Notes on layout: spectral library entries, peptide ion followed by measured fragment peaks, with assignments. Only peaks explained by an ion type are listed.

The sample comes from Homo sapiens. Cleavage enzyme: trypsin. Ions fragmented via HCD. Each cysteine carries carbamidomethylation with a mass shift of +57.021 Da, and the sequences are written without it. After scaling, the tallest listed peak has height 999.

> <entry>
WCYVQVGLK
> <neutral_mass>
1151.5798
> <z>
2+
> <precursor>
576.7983
m/z	Int.	ion
129.103	500	y1-H2O
136.076	395	Imm-Y
147.113	118	y1
159.092	788	Imm-W
317.219	156	y3
319.123	181	a2
347.118	227	b2
416.288	172	y4
544.347	279	y5
568.285	169	precursor-NH3^2
643.415	298	y6
806.478	999	y7
949.485	114	y8-NH3
966.509	649	y8
Conf.: 99%

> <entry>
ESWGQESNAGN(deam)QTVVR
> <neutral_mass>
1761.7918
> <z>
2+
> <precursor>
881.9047
m/z	Int.	ion
159.092	467	Imm-W
175.119	226	y1
186.088	63	internal-GQ
258.109	57	internal-QE
274.188	225	y2
315.131	64	internal-GQE
372.168	127	internal-WGQ
373.257	131	y3
385.152	216	b3-H2O
442.174	206	b4-H2O
459.200	90	internal-SWGQ
474.305	138	y4
501.211	51	internal-WGQE
570.232	129	b5-H2O
588.243	82	b5
602.364	250	y5
643.312	82	y12-H2O^2
672.316	47	y13-NH3^2
699.275	133	b6-H2O
717.286	58	b6
717.391	124	y6
765.357	108	y14-NH3^2
773.868	159	y14^2
774.413	737	y7
845.450	497	y8
942.467	48	y9-NH3
959.493	446	y9
971.387	104	b9-H2O
989.398	43	b9
1029.500	70	y10-NH3
1046.525	999	y10
1157.558	97	y11-H2O
1158.547	121	y11-NH3
1175.568	826	y11
1286.601	63	y12-NH3
1303.626	178	y12
1343.625	100	y13-NH3
1360.648	482	y13
Conf.: 98%

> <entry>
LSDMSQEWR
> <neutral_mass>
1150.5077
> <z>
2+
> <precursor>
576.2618
m/z	Int.	ion
173.129	311	a2
175.119	151	y1
201.124	224	b2
298.141	180	b3-H2O
316.151	334	b3
361.199	209	y2
490.242	129	y3
618.301	230	y4
705.333	850	y5
836.374	491	y6
933.391	51	y7-H2O
951.401	999	y7
1020.422	113	y8-H2O
1038.433	920	y8
Conf.: 99%

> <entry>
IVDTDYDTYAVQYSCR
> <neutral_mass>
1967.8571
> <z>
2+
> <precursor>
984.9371
m/z	Int.	ion
175.119	72	y1
185.165	550	a2
213.160	329	b2
217.082	106	internal-DT
314.099	83	internal-DTD-H2O
328.187	221	b3
332.110	133	internal-DTD
335.150	83	y2
380.146	69	internal-TDY
422.183	315	y3
429.236	81	b4
431.178	81	internal-VDTD
495.173	155	internal-DTDY
526.252	79	b5-H2O
544.263	183	b5
585.247	494	y4
695.296	46	y5-H2O
696.279	66	y5-NH3
707.326	71	b6
713.305	929	y5
812.374	650	y6
822.354	71	b7
883.411	981	y7
905.391	55	b8-H2O
923.402	60	b8
1046.475	647	y8
1068.453	54	b9-H2O
1086.463	39	b9
1147.522	700	y9
1157.503	67	b10
1244.539	66	y10-H2O
1262.549	999	y10
1407.601	54	y11-H2O
1425.612	639	y11
1540.639	422	y12
1641.687	248	y13
1738.703	65	y14-H2O
1756.715	608	y14
Conf.: 99%